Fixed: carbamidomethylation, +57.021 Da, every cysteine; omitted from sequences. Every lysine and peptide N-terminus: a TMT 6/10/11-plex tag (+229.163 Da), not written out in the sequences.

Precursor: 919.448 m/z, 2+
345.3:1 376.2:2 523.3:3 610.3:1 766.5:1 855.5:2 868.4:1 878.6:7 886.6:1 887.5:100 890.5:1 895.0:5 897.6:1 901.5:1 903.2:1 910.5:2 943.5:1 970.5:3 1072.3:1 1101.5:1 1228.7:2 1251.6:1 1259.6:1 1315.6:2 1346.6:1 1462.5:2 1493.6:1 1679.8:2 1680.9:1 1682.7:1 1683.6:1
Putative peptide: DM(ox)SGTMGFNEFK (90%)
Modified residues: oxidation on M2
Formula: C74[13C]8H126N16[15N]2O25S2
Matched intensity: 7%
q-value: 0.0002
Protein: Sorcin (SRI, P30626)
Protein's organism: Homo sapiens
Residues whose order the peaks leave open: D1-M6, G7-E10
Fragment matches: y1 = 376.2 | y2 = 523.3 | y6 = 970.5 | b10 = 1315.6

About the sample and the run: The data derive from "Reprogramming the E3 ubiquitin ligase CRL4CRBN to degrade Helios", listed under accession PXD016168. The sample is from Homo sapiens. Experimental condition: run type: fraction series; strain: Jurkat; material: cells; health: T-cell acute lymphoblastic leukemia cell line; time: 4 hours; tmt channels: vehicle (DMSO) x3, ALV1 1 µM, ALV2 1 µM; fraction: 4. Proteins were subjected to digestion with trypsin. MS instrument: Orbitrap Fusion Lumos | fragmentation: CID. Fragment masses are of low resolution, good to about 0.5 m/z.